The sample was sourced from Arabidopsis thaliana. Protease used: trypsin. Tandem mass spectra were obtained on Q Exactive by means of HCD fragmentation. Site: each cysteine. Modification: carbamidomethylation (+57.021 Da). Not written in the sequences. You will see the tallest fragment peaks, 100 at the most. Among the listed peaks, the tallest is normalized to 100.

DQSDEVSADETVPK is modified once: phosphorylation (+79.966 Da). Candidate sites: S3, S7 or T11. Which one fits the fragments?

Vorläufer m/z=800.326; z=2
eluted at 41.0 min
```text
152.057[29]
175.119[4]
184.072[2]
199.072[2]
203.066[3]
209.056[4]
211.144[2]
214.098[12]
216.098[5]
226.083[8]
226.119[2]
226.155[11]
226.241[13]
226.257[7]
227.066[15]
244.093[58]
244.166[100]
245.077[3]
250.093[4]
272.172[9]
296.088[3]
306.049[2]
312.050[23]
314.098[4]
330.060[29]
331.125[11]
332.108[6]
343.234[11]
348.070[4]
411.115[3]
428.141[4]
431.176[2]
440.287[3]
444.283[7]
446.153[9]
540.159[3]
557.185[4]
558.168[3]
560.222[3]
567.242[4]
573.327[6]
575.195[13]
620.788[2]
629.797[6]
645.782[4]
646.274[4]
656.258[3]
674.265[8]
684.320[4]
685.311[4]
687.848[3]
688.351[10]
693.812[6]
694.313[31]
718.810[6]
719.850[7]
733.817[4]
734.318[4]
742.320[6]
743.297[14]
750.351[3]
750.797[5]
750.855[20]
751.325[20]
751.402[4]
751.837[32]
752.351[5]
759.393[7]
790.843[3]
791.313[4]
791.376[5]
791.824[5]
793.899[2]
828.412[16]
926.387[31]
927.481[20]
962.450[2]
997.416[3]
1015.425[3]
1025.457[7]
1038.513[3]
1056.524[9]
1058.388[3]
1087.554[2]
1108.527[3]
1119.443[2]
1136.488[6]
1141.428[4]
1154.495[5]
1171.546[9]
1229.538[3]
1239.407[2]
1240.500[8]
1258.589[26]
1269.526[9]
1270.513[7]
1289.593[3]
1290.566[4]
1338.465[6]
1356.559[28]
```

The position is S7, as in DQSDEVS(+79.97)ADETVPK. There is a fit between b3 at 331.125, b5 at 575.195 and y8 at 926.387 and S7, and none between b3 at 331.125, b5 at 575.195 and y8 at 926.387 and S3. The observation of y4 at 444.283, y6 at 688.351 and y7 at 759.393 is consistent with S7 and inconsistent with T11.

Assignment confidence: near certain
Fragment annotation: y2 +PK at 244.17, y3 +V at 343.23, y4 +T at 444.28, y5 +E at 573.33, y6 +D at 688.35, y7 +A at 759.39, y8 +S(+79.97) at 926.39, y9 +V at 1025.46, y10 +E at 1154.50, y11 +D at 1269.53, y12 +S at 1356.56, b2 +DQ at 244.09, b3 +S at 331.13, b4 +D at 446.15, b5 +E at 575.20, b6 +V at 674.27, y2-H2O at 226.16, y8-H3PO4 at 828.41, y9-H3PO4 at 927.48, y10-H3PO4 at 1056.52, y10-H2O at 1136.49, y11-H3PO4 at 1171.55, y12-H3PO4 at 1258.59, y12-H3PO4 2+ at 629.80, b2-H2O at 226.08, b2-NH3 at 227.07, b3-NH3 at 314.10, b4-H2O at 428.14, b5-H2O at 557.19, b5-NH3 at 558.17, b6-H2O at 656.26, b10-H3PO4 at 1058.39, b11-H2O at 1239.41, b12-H2O at 1338.47, a2 at 216.10, precursor-H2O 2+ at 791.31, int. SD at 203.07, int. DE at 245.08, int. SDE at 332.11, int. SDEV at 431.18